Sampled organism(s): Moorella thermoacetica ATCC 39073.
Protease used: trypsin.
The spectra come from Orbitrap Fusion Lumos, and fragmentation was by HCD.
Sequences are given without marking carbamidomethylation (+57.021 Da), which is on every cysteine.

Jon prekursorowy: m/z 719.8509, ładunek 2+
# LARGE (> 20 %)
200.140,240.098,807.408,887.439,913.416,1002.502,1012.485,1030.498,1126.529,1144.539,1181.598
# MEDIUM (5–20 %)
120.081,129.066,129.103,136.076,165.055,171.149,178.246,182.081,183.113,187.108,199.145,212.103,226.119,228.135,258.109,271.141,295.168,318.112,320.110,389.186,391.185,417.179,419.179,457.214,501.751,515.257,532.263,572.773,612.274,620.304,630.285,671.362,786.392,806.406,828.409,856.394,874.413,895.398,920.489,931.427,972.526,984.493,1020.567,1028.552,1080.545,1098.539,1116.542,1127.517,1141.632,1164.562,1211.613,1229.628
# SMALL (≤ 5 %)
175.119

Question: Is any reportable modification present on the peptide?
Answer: Modifications to report: none.

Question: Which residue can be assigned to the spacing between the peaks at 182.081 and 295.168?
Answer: That is a gap of 113.087, so it matches leucine or isoleucine (L/I) (residue mass 113.084).

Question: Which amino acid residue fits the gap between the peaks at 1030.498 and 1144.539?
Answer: A difference of 114.041 is observed; it matches asparagine (N), residue mass 114.043.

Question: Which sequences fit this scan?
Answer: EQTDRPFGVNIY, 99%

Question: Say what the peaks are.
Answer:
182.081	y1
295.168	y2
1080.545	y9
1181.598	y10
258.109	b2
630.285	b5
874.413	b7
931.427	b8
1030.498	b9
1144.539	b10
572.773	b10(2+)
532.263	y9-NH3(2+)
1164.562	y10-NH3
240.098	b2-H2O
612.274	b5-H2O
856.394	b7-H2O
913.416	b8-H2O
457.214	b8-H2O(2+)
1012.485	b9-H2O
1126.529	b10-H2O
1127.517	b10-NH3
620.304	b11-H2O(2+)
1002.502	a9
1116.542	a10
200.140	internal NI-CO
228.135	internal NI
271.141	internal GVN
120.081	imm F
136.076	imm Y

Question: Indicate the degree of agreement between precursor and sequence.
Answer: Computed m/z 719.8517, giving -1.1 ppm error.

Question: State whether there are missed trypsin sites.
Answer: No missed sites.

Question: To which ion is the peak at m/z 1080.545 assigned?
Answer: The peak at m/z 1080.545 belongs to y9, i.e. the last 9 residues (DRPFGVNIY), charge 1+.

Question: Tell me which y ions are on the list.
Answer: y1, y2, y9 and y10.